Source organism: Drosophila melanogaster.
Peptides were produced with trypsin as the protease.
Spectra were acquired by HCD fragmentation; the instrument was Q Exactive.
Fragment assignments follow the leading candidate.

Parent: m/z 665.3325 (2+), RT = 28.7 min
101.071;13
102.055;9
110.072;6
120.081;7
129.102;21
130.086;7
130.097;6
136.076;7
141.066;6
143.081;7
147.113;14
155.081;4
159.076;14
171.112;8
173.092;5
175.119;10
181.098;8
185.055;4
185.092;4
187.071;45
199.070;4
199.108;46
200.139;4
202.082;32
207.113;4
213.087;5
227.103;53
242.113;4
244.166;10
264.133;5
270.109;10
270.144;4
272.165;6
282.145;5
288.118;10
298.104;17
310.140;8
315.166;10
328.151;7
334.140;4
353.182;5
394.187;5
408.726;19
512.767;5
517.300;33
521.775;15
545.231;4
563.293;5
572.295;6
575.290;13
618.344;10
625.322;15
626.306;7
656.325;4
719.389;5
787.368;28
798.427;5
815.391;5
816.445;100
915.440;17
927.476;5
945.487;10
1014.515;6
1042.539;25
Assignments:
102.055	Imm-E
129.102	y1-H2O
130.086	y1-NH3
147.113	y1
159.076	a2
171.112	TP-CO internal
181.098	TP-H2O internal
185.092	PS internal
187.071	b2
199.108	TP internal
227.103	PE internal
270.109	b3-H2O
288.118	b3
310.140	ETP-H2O internal
328.151	ETP internal
408.726	y8++
512.767	y10-H2O++
517.300	y5
521.775	y10++
563.293	y11-H2O++
572.295	y11++
618.344	y6
656.325	precursor-H2O++
719.389	y7
798.427	y8-H2O
816.445	y8
927.476	y9-H2O
945.487	y9
1042.539	y10
Peptide candidates:
  GETPEPTTPSSVK, probability 0.99
Monoisotopic mass: 1328.6460 Da
Error: +3.4 ppm
Intensity explained: 64%
Backbone bonds with an ion: 8 of 12
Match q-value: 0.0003
Taxon: Drosophila melanogaster
Precursor neutral mass: 1328.650 Da